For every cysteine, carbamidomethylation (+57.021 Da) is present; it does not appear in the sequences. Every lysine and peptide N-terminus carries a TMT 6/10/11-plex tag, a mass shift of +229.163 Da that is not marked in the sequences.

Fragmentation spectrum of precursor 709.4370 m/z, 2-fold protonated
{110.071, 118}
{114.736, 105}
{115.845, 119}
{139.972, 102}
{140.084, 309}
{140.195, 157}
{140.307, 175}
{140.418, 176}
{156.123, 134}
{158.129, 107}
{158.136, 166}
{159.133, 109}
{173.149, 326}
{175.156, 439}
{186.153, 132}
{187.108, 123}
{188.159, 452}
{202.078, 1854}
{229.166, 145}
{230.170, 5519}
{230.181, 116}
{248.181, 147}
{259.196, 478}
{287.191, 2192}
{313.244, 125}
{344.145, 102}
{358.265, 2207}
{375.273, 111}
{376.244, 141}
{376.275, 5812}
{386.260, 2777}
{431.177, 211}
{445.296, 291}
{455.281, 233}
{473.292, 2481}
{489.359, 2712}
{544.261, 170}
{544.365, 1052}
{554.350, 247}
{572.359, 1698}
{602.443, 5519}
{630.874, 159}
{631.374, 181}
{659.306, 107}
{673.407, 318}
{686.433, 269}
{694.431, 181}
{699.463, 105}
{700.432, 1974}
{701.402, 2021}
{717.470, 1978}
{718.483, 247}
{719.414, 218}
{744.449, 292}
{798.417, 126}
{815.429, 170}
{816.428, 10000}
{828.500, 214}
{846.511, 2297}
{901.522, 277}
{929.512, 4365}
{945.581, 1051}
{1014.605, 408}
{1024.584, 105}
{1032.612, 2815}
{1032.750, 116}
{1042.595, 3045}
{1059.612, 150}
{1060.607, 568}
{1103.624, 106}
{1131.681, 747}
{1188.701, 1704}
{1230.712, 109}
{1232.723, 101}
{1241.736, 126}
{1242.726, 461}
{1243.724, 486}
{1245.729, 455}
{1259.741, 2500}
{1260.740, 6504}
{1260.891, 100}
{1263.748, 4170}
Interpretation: GVSVEDIIK
Estimated confidence: 99%
Next best: n/a
Modifications: only the fixed ones
Precursor mass error: +0.1 ppm
Matched intensity: 72%
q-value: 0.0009
Protein match: CoA transferase subunit B (EU348_08700, A0A411DLL2)
Position in protein: 192-200
Precursor neutral mass: 1416.859 Da
Order not fixed by the main ion series: none
Annotated peaks:
  376.275 y1
  489.359 y2
  602.443 y3
  717.470 y4
  846.511 y5
  945.581 y6
  1032.612 y7
  1131.681 y8
  287.191 b1
  386.260 b2
  473.292 b3
  572.359 b4
  701.402 b5
  816.428 b6
  929.512 b7
  1042.595 b8
  699.463 y4-H2O
  828.500 y5-H2O
  1014.605 y7-H2O
  455.281 b3-H2O
  554.350 b4-H2O
  798.417 b6-H2O
  1024.584 b8-H2O
  259.196 a1
  358.265 a2
  445.296 a3
  544.365 a4
  673.407 a5
  901.522 a7
  700.432 parent-H2O++
  187.108 internal VS
  344.145 internal VED
  431.177 internal SVED
  230.170 tag ion

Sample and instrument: Sample origin: Chryseobacterium sp. P567. Digestion of the proteins employed trypsin. Fragment spectra were generated by HCD and measured on Orbitrap Exploris 480.